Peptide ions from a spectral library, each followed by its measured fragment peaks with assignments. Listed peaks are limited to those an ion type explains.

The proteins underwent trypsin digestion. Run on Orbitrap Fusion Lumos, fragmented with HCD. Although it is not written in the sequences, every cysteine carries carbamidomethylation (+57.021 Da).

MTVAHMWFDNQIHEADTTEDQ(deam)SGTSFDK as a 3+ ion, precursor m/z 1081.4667
147.113 ... 15 [y1]
540.261 ... 17 [b5]
671.302 ... 22 [b6]
806.368 ... 16 [b13++]
870.385 ... 14 [y8]
870.887 ... 31 [b14++]
884.863 ... 22 [y16++]
906.407 ... 17 [b15++]
963.921 ... 27 [b16++]
1062.453 ... 31 [y19++]
1075.467 ... 100 [precursor-H2O+++]
1119.474 ... 20 [b9]
1187.006 ... 13 [b20++]
1193.504 ... 17 [y21++]
1215.493 ... 14 [y11]
1286.543 ... 28 [y22++]
1316.544 ... 15 [y12]
1352.062 ... 23 [y23++]
1420.594 ... 20 [y24++]
1502.609 ... 17 [y14]
1548.642 ... 13 [b27++]
Posterior probability: 85%

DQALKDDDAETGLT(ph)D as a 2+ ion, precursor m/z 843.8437
217.082 ... 11 [y2-H3PO4]
231.098 ... 2 [ET internal]
244.093 ... 5 [b2]
315.060 ... 8 [y2]
315.131 ... 5 [b3]
387.189 ... 3 [y4-H3PO4]
428.144 ... 3 [y3]
428.215 ... 5 [b4]
442.195 ... 2 [b8-H2O++]
485.165 ... 11 [y4]
488.236 ... 2 [y5-H3PO4]
586.214 ... 21 [y5]
621.269 ... 5 [b12-H2O++]
630.274 ... 3 [b12++]
686.818 ... 3 [b13++]
715.256 ... 5 [y6]
728.335 ... 9 [b14-H3PO4++]
794.854 ... 100 [precursor-H3PO4++]
834.834 ... 12 [precursor-H2O++]
901.396 ... 3 [b8]
972.430 ... 7 [b9]
1083.459 ... 2 [b10-H2O]
1101.472 ... 20 [b10]
1131.374 ... 2 [y10]
1184.507 ... 2 [b11-H2O]
1202.520 ... 12 [b11]
1259.536 ... 5 [b12]
1372.629 ... 14 [b13]
1443.592 ... 3 [y13]
Posterior probability: 99%